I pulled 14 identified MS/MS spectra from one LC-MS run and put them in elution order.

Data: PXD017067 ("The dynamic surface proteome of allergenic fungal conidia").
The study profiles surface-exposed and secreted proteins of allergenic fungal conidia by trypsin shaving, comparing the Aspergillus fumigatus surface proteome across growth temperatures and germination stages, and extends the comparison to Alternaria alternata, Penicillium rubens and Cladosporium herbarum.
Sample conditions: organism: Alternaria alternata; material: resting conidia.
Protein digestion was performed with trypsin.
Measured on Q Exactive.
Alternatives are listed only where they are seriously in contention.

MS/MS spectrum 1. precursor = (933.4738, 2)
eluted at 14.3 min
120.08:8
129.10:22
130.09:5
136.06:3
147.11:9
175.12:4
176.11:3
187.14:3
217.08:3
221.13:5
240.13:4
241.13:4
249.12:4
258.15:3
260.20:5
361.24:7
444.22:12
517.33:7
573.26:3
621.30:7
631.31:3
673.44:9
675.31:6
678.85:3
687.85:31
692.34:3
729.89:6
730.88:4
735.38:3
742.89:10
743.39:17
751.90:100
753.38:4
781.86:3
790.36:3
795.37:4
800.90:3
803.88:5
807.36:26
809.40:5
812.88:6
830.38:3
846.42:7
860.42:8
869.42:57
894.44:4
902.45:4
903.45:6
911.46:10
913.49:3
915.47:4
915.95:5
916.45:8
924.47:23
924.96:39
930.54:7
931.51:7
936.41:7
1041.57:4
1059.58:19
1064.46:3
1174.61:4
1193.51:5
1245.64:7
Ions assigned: 751.90 = y13²⁺; 924.96 = precursor-NH3²⁺; 807.36 = b7; 924.47 = precursor-H2O²⁺; 129.10 = y1-H2O; 1059.58 = y9; 743.39 = y13-NH3²⁺; 444.22 = int(DTRA); 742.89 = y13-H2O²⁺; 673.44 = y6; 147.11 = y1; 860.42 = b15²⁺; 120.08 = imm F; 517.33 = y5; 930.54 = y8; 936.41 = b8; 361.24 = y3; 1245.64 = y11; 621.30 = b5; 675.31 = b11²⁺; 260.20 = y2; 1193.51 = b10; 221.13 = a2; 130.09 = y1-NH3; 803.88 = b14²⁺; 795.37 = b14-NH3²⁺; 240.13 = int(GVT-H2O); 249.12 = b2; 1174.61 = y10; 1041.57 = y9-H2O; 258.15 = int(GVT); 217.08 = int(TD); 1064.46 = b9; 800.90 = y14-NH3²⁺; 692.34 = b6
ID: FTDTRADEQERGVTIK
Reliability: secure, 99%
Not ruled out: none
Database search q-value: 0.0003

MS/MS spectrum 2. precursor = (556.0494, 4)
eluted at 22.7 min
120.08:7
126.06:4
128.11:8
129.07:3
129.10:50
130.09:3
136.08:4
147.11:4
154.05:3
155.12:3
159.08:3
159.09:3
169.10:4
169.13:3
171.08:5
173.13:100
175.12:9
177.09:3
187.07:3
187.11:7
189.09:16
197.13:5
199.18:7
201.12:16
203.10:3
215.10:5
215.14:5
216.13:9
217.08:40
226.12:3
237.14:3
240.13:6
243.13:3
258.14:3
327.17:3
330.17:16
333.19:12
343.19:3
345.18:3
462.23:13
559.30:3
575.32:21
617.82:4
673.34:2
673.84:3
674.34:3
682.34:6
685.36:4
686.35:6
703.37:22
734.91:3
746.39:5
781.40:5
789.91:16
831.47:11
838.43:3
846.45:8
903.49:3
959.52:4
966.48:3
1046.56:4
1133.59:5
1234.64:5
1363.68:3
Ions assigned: 173.13 = a2; 217.08 = int(SE); 703.37 = y6; 575.32 = y5; 189.09 = int(TS); 201.12 = b2; 330.17 = int(SEI); 789.91 = y14²⁺; 462.23 = y4; 333.19 = y3; 831.47 = y7; 216.13 = int(SK); 175.12 = y1; 846.45 = y15²⁺; 187.11 = int(VS); 686.35 = y6-NH3; 682.34 = y12²⁺; 240.13 = int(KE-H2O); 215.14 = int(EI-CO); 746.39 = y13²⁺; 1133.59 = y10; 1234.64 = y11; 781.40 = y14-NH3²⁺; 171.08 = int(TS-H2O); 1046.56 = y9; 685.36 = y6-H2O; 617.82 = y11²⁺; 169.10 = int(VS-H2O); 959.52 = y8; 674.34 = y12-H2O²⁺+2i; 159.08 = int(SA); 1363.68 = y12; 327.17 = int(SKE-H2O); 258.14 = int(KE); 345.18 = int(SKE); 243.13 = int(EI); 343.19 = y6-H2O²⁺; 673.84 = y12-H2O²⁺+i; 673.34 = y12-H2O²⁺
ID: TVSEIISKETSSQKQIESAR
Reliability: secure, 99%
Not ruled out: none
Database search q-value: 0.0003

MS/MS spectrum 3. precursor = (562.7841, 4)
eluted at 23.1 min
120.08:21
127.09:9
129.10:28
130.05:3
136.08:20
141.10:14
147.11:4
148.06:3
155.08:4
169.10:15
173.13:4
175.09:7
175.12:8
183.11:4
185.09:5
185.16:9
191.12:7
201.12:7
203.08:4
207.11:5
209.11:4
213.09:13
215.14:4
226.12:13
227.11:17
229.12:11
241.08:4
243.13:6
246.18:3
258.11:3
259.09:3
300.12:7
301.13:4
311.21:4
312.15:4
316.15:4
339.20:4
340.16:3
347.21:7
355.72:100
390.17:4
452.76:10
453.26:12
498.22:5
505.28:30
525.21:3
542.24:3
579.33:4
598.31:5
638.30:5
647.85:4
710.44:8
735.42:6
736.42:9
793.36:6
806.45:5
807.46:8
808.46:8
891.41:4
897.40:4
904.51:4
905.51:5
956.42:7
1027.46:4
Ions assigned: 355.72 = y6²⁺; 505.28 = y9²⁺; 226.12 = int(PGA); 808.46 = y7-H2O+i; 807.46 = y7-H2O; 710.44 = y6; 175.12 = y1; 347.21 = y6-NH3²⁺; 175.09 = a2; 300.12 = int(SPD); 638.30 = b7-NH3; 498.22 = int(PDVAD); 598.31 = y11²⁺; 339.20 = int(PGAI); 312.15 = int(PDV); 203.08 = b2; 647.85 = y12²⁺; 340.16 = int(NPGA); 525.21 = b6-NH3; 542.24 = b6
ID: AMNPGAISPDVADPSDPRGKPR
Reliability: probable, 90%
Not ruled out: none
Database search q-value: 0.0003

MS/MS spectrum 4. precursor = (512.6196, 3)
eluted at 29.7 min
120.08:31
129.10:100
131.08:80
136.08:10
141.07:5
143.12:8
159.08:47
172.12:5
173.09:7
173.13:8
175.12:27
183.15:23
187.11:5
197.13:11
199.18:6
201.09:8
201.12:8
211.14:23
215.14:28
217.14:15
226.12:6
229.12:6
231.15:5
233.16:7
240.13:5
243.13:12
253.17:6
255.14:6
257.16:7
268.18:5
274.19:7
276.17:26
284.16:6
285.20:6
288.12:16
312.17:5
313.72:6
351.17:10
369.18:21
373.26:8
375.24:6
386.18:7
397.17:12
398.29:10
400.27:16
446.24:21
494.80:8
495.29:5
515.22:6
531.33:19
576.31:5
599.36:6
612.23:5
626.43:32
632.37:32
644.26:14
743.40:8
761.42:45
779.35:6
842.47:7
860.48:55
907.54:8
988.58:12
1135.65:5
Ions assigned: 131.08 = a2; 860.48 = y8; 159.08 = b2; 761.42 = y7; 632.37 = y6; 120.08 = imm F; 215.14 = int(EI-CO); 175.12 = y1; 276.17 = int(FK); 531.33 = y5; 288.12 = b3; 243.13 = int(EI); 988.58 = y9; 201.12 = int(TV); 743.40 = y7-H2O; 373.26 = y3; 173.13 = int(TV-CO); 201.09 = int(AE); 494.80 = y9²⁺; 274.19 = y2; 842.47 = y8-H2O; 173.09 = int(AE-CO); 257.16 = y2-NH3; 229.12 = int(VE); 375.24 = int(FKV); 1135.65 = y10; 141.07 = b2-H2O
ID: SAEIFKVETGTVVR
Reliability: secure, 99%
Not ruled out: none
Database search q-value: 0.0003

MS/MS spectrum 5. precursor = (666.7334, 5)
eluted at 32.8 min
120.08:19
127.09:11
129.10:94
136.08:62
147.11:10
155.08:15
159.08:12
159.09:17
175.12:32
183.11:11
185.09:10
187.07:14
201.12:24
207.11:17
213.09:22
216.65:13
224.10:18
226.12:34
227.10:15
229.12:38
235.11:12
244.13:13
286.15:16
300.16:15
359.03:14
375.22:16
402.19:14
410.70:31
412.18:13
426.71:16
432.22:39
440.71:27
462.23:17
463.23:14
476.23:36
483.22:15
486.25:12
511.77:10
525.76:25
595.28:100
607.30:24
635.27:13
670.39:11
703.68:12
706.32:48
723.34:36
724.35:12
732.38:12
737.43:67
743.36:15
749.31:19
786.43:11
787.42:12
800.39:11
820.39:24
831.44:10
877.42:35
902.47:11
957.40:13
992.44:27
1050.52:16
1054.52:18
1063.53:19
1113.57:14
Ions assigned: 595.28 = y4; 136.08 = imm Y; 706.32 = y5-NH3; 432.22 = y3; 229.12 = b2; 723.34 = y5; 476.23 = b9²⁺; 877.42 = y7; 226.12 = int(PQ); 175.12 = y1; 410.70 = y6²⁺; 992.44 = y8; 440.71 = b8²⁺; 525.76 = b10²⁺; 201.12 = a2; 607.30 = b11²⁺; 820.39 = y6; 1063.53 = b20²⁺; 1054.52 = b20-H2O²⁺; 1050.52 = b10; 743.36 = b7; 155.08 = int(PG); 402.19 = y6-NH3²⁺; 187.07 = int(AD); 244.13 = int(DK); 159.08 = int(AD-CO); 486.25 = b4; 127.09 = int(PG-CO)
ID: LDKEAADHAVYIDTSRPGVSVIDGPQYEQR
Reliability: secure, 99%
Not ruled out: none
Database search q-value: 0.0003

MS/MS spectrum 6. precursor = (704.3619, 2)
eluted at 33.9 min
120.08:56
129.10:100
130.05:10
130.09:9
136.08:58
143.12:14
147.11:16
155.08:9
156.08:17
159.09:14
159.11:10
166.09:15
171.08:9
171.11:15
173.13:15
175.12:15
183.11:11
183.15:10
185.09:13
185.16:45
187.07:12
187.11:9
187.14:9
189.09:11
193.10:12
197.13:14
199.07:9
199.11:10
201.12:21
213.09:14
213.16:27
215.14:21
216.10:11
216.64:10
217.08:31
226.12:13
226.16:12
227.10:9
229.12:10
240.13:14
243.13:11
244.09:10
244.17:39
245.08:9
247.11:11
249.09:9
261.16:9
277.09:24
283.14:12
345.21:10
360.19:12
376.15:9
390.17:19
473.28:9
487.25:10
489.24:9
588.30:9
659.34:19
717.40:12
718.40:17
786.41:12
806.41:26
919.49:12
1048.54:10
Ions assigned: 129.10 = y1-H2O; 120.08 = imm F; 185.16 = a2; 244.17 = y2; 213.16 = b2; 806.41 = y7; 390.17 = int(M(+15.99)EL); 659.34 = y6; 147.11 = y1; 360.19 = b3; 919.49 = y8; 226.16 = y2-H2O; 1048.54 = y9; 345.21 = y3; 489.24 = b4; 588.30 = y5; 376.15 = int(VM(+15.99)E); 473.28 = y4; 130.09 = y1-NH3
ID: IVM(+15.99)ELFADQTPK
Reliability: secure, 99%
Not ruled out: none
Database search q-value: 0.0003

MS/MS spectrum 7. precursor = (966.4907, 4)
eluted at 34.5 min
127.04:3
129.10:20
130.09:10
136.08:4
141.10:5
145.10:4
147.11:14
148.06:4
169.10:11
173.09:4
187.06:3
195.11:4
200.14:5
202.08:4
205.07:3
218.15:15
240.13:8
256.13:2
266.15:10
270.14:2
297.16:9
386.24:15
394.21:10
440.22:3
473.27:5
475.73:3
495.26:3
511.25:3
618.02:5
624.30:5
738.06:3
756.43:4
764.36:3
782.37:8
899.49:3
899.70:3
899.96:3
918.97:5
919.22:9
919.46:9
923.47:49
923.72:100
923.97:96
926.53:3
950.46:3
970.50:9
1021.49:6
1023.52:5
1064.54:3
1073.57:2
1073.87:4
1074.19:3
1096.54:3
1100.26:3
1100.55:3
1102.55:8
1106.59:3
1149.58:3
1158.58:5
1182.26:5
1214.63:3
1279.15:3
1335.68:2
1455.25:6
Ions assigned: 923.72 = y36⁴⁺+i; 923.97 = y36⁴⁺+2i; 923.47 = y36⁴⁺; 129.10 = y1-H2O; 386.24 = y4; 218.15 = y2; 147.11 = y1; 130.09 = y1-NH3; 970.50 = y28³⁺; 1455.25 = y28²⁺; 473.27 = y5; 200.14 = y2-H2O; 618.02 = y17³⁺; 173.09 = b2; 145.10 = y3²⁺; 756.43 = y8; 1279.15 = y24²⁺; 1214.63 = y23²⁺; 926.53 = y17²⁺; 1106.59 = y21²⁺; 738.06 = y21³⁺; 1335.68 = y25²⁺; 270.14 = b3
ID: TAPPAQTESAPAAIESESTGDRLETALQRQPSVSPAAK
Reliability: probable, 90%
Not ruled out: none
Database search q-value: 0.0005

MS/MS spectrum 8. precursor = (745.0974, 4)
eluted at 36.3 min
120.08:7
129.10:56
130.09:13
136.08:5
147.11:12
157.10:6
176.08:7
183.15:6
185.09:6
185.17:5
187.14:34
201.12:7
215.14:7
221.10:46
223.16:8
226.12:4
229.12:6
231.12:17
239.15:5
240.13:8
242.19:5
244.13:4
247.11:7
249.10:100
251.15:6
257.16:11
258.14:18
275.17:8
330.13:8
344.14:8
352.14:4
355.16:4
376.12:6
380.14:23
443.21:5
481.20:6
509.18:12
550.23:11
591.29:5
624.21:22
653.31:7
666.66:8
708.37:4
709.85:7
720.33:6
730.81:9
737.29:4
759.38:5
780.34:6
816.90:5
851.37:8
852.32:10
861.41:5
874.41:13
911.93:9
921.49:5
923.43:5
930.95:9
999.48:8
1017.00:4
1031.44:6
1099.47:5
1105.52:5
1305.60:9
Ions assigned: 249.10 = b2; 129.10 = y1-H2O; 221.10 = a2; 380.14 = b3; 624.21 = b5; 258.14 = y2-NH3; 231.12 = y4²⁺; 130.09 = y1-NH3; 874.41 = y16²⁺; 509.18 = b4; 147.11 = y1; 550.23 = b9-H2O²⁺; 257.16 = y2-H2O; 852.32 = b7; 1305.60 = y12; 930.95 = y17²⁺; 730.81 = b12²⁺; 275.17 = y2; 330.13 = int(DDV); 999.48 = y18²⁺; 223.16 = int(HI-CO); 344.14 = int(DLD); 666.66 = y18³⁺; 709.85 = y13²⁺; 653.31 = y12²⁺; 201.12 = int(DL-CO); 251.15 = int(HI); 229.12 = int(DL); 780.34 = b13²⁺; 376.12 = int(MED); 1105.52 = y10; 759.38 = y14²⁺; 443.21 = int(IDDV); 816.90 = y15²⁺; 1099.47 = b9-H2O; 244.13 = int(DK); 737.29 = b6; 352.14 = a3
ID: (-17.03)-QHMEDLDKHIDDVIAESERSGQGEQK
Reliability: secure, 99%
Not ruled out: none
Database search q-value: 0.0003

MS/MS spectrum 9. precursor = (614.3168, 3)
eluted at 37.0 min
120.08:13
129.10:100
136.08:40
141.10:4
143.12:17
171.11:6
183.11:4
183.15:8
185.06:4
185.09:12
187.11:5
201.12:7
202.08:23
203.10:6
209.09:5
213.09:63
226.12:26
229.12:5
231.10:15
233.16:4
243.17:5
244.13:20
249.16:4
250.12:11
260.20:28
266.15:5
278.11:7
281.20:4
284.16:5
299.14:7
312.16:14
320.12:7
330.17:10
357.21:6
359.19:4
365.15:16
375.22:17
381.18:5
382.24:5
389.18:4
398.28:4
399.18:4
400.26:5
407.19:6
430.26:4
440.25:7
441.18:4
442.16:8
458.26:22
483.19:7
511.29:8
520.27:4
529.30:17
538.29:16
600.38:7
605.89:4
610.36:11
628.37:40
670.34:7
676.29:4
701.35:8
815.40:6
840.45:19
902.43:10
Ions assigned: 136.08 = imm Y; 628.37 = b6; 260.20 = y2; 458.26 = int(KTEV); 840.45 = b8; 375.22 = y3; 143.12 = a2; 529.30 = b5; 538.29 = y4; 365.15 = int(SNY); 312.16 = int(VPD); 610.36 = b6-H2O; 330.17 = int(TEV); 902.43 = y7; 701.35 = y5; 511.29 = b5-H2O; 442.16 = int(YYD); 600.38 = a6; 357.21 = y3-H2O; 171.11 = b2; 407.19 = int(YDK); 815.40 = y6; 400.26 = b4; 243.17 = y2-NH3; 382.24 = b4-H2O; 441.18 = int(NYY); 141.10 = b3-H2O²⁺; 676.29 = int(PDVSNY); 281.20 = b3-H2O; 520.27 = y4-H2O; 359.19 = int(KTE)
ID: GIKTEVPDVSNYYDKL
Reliability: secure, 99%
Not ruled out: none
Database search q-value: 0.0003

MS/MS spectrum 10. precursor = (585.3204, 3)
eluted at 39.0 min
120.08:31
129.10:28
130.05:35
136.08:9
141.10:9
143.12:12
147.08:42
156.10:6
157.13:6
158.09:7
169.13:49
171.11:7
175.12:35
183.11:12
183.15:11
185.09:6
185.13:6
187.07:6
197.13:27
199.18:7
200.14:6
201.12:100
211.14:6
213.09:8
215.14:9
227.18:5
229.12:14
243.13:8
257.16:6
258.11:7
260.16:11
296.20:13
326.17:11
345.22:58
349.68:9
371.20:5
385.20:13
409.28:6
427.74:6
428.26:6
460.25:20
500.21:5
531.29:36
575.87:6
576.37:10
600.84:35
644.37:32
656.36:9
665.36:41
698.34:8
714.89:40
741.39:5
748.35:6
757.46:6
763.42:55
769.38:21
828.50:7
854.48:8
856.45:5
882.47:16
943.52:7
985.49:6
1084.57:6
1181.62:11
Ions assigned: 201.12 = a2; 345.22 = y3; 763.42 = y14²⁺; 169.13 = int(PV-CO); 665.36 = y12²⁺; 714.89 = y13²⁺; 531.29 = y5; 175.12 = y1; 600.84 = y11²⁺; 644.37 = y6; 197.13 = int(PV); 460.25 = y4; 229.12 = b2; 143.12 = int(AV-CO); 183.15 = int(LP-CO); 326.17 = b3; 656.36 = y12-H2O²⁺; 698.34 = int(PVETRD); 828.50 = y8; 199.18 = int(IL-CO); 171.11 = int(AV); 158.09 = y1-NH3; 943.52 = y9; 258.11 = int(ADA); 157.13 = int(AI-CO); 757.46 = y7; 211.14 = int(LP); 185.13 = int(AI); 187.07 = int(DA); 257.16 = y2-NH3; 227.18 = int(IL)
ID: DLPVETRDAILADAVR
Reliability: secure, 99%
Not ruled out: none
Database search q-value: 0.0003

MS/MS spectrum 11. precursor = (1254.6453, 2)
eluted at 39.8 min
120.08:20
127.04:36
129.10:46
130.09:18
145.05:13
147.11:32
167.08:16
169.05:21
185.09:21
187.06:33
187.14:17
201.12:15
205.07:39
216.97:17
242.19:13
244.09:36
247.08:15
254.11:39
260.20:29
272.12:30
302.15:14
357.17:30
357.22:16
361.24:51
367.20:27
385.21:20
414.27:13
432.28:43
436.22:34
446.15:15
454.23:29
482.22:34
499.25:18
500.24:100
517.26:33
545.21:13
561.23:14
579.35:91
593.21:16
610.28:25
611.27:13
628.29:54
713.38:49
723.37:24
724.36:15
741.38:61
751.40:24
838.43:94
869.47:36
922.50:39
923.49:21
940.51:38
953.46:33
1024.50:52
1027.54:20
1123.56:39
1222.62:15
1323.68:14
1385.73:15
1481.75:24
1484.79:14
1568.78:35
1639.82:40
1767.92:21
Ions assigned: 500.24 = b5; 838.43 = y8; 579.35 = y5; 741.38 = b7; 628.29 = b6; 1024.50 = y10; 361.24 = y3; 713.38 = a7; 129.10 = y1-H2O; 432.28 = y4; 1639.82 = y17; 922.50 = b9-H2O; 254.11 = b3-H2O; 1123.56 = y11; 940.51 = b9; 244.09 = int(DQ); 869.47 = b8; 1568.78 = y16; 482.22 = b5-H2O; 953.46 = y9; 147.11 = y1; 272.12 = b3; 260.20 = y2; 367.20 = b4-H2O; 610.28 = b6-H2O; 723.37 = b7-H2O; 1481.75 = y15; 751.40 = y7; 185.09 = b2; 923.49 = b9-NH3; 1767.92 = y18; 1027.54 = b10; 385.21 = b4; 120.08 = imm F; 130.09 = y1-NH3; 167.08 = b2-H2O; 201.12 = int(SL); 1385.73 = b14; 1222.62 = y12; 1323.68 = y13; 1484.79 = b15; 242.19 = y2-H2O; 611.27 = b6-NH3; 414.27 = y4-H2O
ID: PSSLDQLKASGTTVVADSGDFATIK
Reliability: probable, 95%
Not ruled out: none
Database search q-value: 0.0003

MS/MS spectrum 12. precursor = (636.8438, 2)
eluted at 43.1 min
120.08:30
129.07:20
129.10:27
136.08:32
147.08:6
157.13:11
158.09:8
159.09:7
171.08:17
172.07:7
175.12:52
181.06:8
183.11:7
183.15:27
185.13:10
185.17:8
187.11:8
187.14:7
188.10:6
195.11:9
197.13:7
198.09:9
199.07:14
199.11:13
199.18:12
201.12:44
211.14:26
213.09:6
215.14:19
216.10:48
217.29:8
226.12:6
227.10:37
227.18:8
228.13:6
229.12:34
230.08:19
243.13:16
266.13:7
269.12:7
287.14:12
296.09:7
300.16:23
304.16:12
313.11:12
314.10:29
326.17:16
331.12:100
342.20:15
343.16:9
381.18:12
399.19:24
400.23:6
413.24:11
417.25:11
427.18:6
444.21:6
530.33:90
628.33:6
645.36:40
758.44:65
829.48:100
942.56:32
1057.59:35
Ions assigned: 331.12 = b3; 829.48 = y7; 530.33 = y4; 758.44 = y6; 175.12 = y1; 216.10 = b2; 201.12 = int(DL-CO); 645.36 = y5; 1057.59 = y9; 229.12 = int(DL); 942.56 = y8; 314.10 = b3-NH3; 300.16 = int(DLA); 230.08 = int(ND); 215.14 = int(LE-CO); 243.13 = int(LE); 342.20 = int(LDL); 199.07 = b2-NH3; 304.16 = y2; 199.18 = int(LL-CO); 313.11 = b3-H2O; 287.14 = y2-NH3; 417.25 = y3; 413.24 = int(DLAL); 157.13 = int(LA-CO); 185.13 = int(LA); 343.16 = int(NDL); 198.09 = b2-H2O; 158.09 = y1-NH3; 227.18 = int(LL); 188.10 = a2; 628.33 = b6; 427.18 = b4-NH3; 444.21 = b4
ID: TNDLALDLLER
Reliability: secure, 99%
Not ruled out: none
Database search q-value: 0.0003

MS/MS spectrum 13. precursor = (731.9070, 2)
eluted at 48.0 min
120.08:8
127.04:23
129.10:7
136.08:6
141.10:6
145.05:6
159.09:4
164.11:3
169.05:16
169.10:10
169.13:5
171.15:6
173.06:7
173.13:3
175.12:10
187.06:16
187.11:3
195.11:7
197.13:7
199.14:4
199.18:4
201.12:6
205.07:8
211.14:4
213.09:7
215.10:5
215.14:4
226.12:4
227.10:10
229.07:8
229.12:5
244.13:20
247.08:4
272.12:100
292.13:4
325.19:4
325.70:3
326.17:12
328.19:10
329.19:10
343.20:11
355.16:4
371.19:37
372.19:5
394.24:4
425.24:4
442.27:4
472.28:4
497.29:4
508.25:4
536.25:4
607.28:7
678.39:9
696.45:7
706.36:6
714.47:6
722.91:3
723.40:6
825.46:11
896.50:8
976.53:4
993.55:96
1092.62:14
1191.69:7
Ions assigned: 272.12 = b3; 993.55 = y9; 371.19 = b4; 244.13 = a3; 1092.62 = y10; 343.20 = a4; 825.46 = y7; 169.10 = int(PA); 175.12 = y1; 678.39 = y6; 896.50 = y8; 120.08 = imm F; 173.06 = b2; 197.13 = int(VP); 607.28 = int(PAFGYA); 1191.69 = y11; 141.10 = int(PA-CO); 171.15 = int(VV-CO); 136.08 = imm Y; 723.40 = precursor-NH3²⁺; 169.13 = int(VP-CO); 536.25 = int(PAFGY); 199.14 = int(VV); 292.13 = int(GYA); 976.53 = y9-NH3; 722.91 = precursor-H2O²⁺
ID: DGVVVPAFGYAVIR
Reliability: secure, 99%
Not ruled out: none
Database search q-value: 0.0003

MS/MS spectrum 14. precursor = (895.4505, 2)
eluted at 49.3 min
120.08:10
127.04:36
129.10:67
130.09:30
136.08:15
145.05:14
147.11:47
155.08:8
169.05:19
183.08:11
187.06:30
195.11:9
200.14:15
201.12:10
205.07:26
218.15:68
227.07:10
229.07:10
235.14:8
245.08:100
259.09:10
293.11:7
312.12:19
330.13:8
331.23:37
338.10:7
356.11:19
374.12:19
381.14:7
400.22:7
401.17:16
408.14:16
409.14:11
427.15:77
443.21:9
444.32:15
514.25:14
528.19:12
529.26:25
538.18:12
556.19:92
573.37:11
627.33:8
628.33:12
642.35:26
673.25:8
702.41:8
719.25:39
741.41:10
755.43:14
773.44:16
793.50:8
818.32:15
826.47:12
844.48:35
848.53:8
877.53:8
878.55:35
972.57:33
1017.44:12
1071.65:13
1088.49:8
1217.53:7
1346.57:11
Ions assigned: 245.08 = int(ED); 556.19 = b5; 427.15 = b4; 218.15 = y2; 129.10 = y1-H2O; 147.11 = y1; 719.25 = b6; 331.23 = y3; 844.48 = y8; 972.57 = y9; 130.09 = y1-NH3; 374.12 = int(EDE); 356.11 = int(EDE-H2O); 312.12 = b3; 773.44 = y7; 401.17 = int(AAEE); 408.14 = int(DEY); 200.14 = y2-H2O; 444.32 = y4; 818.32 = b7; 136.08 = imm Y; 755.43 = y7-H2O; 1071.65 = y10; 1017.44 = b9; 538.18 = b5-H2O; 528.19 = a5; 826.47 = y8-H2O; 1346.57 = b12; 409.14 = b4-H2O; 183.08 = b2; 573.37 = y5; 201.12 = y2-NH3; 227.07 = int(ED-H2O); 259.09 = int(EE); 443.21 = int(AEEI); 702.41 = y6; 330.13 = int(AEE); 1088.49 = b10; 155.08 = a2; 293.11 = int(EY); 400.22 = int(KAAE); 1217.53 = b11
ID: (-17.03)-QAEDEYVKAAEEILAK
Reliability: secure, 99%
Not ruled out: none
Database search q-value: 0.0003